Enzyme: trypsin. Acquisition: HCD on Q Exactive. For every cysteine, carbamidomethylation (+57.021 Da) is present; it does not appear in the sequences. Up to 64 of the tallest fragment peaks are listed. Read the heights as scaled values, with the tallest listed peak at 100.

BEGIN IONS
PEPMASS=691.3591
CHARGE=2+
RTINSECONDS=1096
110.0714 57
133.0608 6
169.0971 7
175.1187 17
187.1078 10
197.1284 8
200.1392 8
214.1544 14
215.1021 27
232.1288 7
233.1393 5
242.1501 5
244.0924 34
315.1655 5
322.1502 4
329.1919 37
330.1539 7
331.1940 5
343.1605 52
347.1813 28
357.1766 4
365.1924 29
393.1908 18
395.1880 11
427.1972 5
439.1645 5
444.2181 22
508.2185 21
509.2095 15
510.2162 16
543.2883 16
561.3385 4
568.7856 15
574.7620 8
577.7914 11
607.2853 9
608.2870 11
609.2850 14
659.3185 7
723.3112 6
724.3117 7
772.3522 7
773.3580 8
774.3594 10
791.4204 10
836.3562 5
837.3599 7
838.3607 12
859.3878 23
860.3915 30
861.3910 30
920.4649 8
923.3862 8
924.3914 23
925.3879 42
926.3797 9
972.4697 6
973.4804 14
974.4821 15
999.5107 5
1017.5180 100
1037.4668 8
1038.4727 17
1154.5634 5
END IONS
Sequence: NLHPETETALTR - 0.99
Modifications: none
Calculated mass: 1380.6997 Da
Bond coverage: 6 of 11
Order taken from the database: N1-L2, T6-E7, T8-T11
Fragment assignments:
imm H 110.07
y1 175.12
a2 200.14
b3-H2O 347.18
b3 365.19
y5 561.34
y10-H2O^2 568.79
y10^2 577.79
y7 791.42
y8 920.46
y9-H2O 999.51
y9 1017.52
y10 1154.56